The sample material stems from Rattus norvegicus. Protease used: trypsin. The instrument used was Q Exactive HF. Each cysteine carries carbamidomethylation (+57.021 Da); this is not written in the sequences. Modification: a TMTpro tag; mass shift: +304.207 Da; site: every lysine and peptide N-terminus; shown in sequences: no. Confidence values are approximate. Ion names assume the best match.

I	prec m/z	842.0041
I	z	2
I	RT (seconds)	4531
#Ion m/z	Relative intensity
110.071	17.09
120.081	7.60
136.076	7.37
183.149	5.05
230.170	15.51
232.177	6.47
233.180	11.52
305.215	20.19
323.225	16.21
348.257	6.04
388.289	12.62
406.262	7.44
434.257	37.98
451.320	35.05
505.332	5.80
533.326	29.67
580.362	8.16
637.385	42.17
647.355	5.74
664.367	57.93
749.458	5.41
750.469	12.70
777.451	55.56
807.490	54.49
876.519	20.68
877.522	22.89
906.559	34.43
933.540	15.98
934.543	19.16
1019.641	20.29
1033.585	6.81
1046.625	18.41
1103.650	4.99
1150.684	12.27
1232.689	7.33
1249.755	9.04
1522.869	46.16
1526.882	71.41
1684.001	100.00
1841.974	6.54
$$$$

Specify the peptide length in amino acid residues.
The peptide has 10 residues.

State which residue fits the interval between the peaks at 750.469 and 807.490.
The gap equals 57.021 and corresponds to glycine (G), which has a residue mass of 57.021.

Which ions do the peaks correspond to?
y1 +K 451.32; y2 +E 580.36; y3 +G 637.39; y4 +I 750.47; y5 +G 807.49; y6 +V 906.56; y7 +I 1019.64; y8 +M 1150.68; y9 +V 1249.76; b1 +E 434.26; b2 +V 533.33; b3 +M 664.37; b4 +I 777.45; b5 +V 876.52; b6 +G 933.54; b7 +I 1046.63; b8 +G 1103.65; b9 +E 1232.69; a1 406.26; a2 505.33; a4 749.46; cleaved tag 305.22; b5 isotope 877.52

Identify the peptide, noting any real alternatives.
EVMIVGIGEK (0.99)

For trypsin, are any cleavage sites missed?
It has none.